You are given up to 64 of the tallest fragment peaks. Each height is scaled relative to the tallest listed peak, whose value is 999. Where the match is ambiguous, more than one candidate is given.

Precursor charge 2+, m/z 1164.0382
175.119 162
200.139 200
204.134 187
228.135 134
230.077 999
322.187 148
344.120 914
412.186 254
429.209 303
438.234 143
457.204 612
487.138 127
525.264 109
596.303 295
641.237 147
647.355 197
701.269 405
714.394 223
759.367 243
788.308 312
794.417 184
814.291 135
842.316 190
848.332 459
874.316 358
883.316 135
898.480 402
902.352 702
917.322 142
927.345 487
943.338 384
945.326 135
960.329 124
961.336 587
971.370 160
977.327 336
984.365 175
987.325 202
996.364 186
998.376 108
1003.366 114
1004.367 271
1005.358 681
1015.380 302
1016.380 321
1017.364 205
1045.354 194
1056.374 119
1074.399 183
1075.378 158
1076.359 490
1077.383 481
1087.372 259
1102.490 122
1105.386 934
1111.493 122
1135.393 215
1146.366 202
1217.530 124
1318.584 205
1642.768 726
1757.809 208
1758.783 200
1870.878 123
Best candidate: NDNILDPNLTDDDIYSAYQK (very high, 99%)
Mods: none; Molecular formula: C100H151N25O39; Mass error: +0.8 ppm; Matched intensity: 25%; Measured neutral mass: 2326.062 Da
Peak assignments:
- b2, 230.077
- b3, 344.120
- y14, 1642.768
- b4, 457.204
- a4, 429.209
- y5, 596.303
- y6, 759.367
- y11, 1318.584
- y3, 438.234
- y10, 1217.530
- y16, 1870.878

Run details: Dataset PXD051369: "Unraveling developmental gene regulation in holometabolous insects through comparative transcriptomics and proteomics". Biological source: Bombyx mori. The sample: material: whole animal; time: egg, freshly laid (white); stage: egg. Proteolytic enzyme: trypsin. Fragment spectra were generated by HCD and measured on Orbitrap Exploris 480.